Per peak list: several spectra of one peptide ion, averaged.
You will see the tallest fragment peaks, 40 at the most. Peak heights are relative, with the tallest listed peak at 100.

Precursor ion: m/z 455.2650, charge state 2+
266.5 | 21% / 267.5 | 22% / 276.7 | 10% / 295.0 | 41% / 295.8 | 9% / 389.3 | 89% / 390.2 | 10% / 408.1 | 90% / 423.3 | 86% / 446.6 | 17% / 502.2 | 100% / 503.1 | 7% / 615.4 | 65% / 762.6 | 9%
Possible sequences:
1) M[Oxidation]FLIITR	99%
Modified residues: oxidation on M1 | Monoisotopic mass: 908.5154 Da | Intensity explained: 68% | Bonds covered: 4 of 6 | Protein match: HTH-type transcriptional regulator DctR (dctR, P37195) | Position in protein: 1-7 | Residues whose order the peaks leave open: I5-R7
Fragment matches:
295.0 b2
389.3 y3
408.1 b3
502.2 y4
615.4 y5
762.6 y6

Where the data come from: Sample source (organism): Escherichia coli. The data were collected using CID fragmentation. Low-resolution MS/MS; allow 0.5 m/z on fragment masses.